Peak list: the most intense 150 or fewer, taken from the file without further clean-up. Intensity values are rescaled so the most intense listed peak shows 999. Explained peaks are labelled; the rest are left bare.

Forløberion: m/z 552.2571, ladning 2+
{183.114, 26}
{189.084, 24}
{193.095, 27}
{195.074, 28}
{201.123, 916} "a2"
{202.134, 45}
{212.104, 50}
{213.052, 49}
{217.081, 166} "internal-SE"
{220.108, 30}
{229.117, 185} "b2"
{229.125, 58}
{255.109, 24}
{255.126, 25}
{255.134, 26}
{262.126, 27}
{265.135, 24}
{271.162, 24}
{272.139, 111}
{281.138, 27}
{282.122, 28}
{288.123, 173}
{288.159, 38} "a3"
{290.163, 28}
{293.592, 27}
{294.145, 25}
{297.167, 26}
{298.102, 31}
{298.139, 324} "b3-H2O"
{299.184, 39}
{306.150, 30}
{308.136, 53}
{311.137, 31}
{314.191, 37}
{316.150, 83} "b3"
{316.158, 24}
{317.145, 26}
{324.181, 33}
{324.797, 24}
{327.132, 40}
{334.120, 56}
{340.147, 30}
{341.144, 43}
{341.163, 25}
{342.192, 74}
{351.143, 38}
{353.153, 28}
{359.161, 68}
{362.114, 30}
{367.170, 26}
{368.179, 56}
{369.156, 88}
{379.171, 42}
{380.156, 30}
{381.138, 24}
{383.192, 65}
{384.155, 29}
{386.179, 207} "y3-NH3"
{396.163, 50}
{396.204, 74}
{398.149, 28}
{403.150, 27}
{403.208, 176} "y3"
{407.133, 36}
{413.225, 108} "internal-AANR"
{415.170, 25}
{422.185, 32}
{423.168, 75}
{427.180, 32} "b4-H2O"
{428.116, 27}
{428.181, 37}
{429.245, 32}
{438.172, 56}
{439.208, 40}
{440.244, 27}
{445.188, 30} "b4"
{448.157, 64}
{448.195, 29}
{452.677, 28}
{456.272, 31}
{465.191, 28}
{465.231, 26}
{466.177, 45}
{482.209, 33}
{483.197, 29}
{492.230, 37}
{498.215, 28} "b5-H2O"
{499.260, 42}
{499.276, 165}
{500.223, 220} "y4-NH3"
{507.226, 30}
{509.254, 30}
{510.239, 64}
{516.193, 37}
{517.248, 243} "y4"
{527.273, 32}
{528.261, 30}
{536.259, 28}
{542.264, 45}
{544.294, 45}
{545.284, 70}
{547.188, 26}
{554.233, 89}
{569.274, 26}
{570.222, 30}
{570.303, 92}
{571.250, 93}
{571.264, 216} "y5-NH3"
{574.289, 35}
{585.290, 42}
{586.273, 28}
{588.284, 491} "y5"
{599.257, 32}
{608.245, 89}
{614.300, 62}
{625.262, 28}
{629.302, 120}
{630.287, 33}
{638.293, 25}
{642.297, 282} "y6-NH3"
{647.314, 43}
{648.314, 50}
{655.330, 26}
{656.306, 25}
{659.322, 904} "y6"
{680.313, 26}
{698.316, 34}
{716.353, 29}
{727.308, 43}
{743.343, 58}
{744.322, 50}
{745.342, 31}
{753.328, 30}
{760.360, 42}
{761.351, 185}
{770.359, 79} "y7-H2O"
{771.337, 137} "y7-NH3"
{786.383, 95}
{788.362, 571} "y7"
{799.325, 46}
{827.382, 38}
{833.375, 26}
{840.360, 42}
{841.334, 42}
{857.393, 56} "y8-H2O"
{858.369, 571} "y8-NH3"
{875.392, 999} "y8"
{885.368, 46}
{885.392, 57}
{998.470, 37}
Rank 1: DLSEAANRNN, very strong
PTMs: none; Formula: C42H70N16O19; Monoisotopic mass: 1102.5003 Da; Share of listed intensity explained: 56%; Bond coverage: 6 of 9; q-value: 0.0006; Measured neutral mass: 1102.500 Da; Order not shown by the fragments: D1-L2, R8-N10

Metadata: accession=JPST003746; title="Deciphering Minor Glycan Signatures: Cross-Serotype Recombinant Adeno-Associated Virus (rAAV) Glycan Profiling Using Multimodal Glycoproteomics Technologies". Sample details: organism: adeno-associated virus (recombinant vector); strain: AAV serotype 5; material: purified recombinant AAV vector preparation. Digestion was done with Asp-N. Measured on timsTOF fleX MALDI-2.